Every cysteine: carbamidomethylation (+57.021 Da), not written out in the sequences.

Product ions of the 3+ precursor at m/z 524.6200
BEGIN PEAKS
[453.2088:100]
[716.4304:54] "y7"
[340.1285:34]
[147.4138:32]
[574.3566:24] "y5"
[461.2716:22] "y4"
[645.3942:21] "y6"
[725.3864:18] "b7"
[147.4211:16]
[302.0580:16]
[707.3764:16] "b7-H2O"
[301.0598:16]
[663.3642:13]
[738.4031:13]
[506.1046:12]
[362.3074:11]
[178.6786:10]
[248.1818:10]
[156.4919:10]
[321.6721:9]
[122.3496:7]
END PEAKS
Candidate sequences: {"LPNIESAMAALSNLK": "90%"}
Chemical formula: C68H118N18O22S | Error: -0.4 ppm | Share of listed intensity explained: 33% | Neutral mass: 1570.838 Da

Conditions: The study's record names Spodoptera frugiperda and Trichoplusia ni. The sample: strain: High Five; material: cells; extract: tryptic peptides, high pH reversed-phase prefractionated; method: MaxQuant Andromeda peak list, HCD FTMS. Digest: trypsin. Note that fragments of known charge are reported as if singly charged.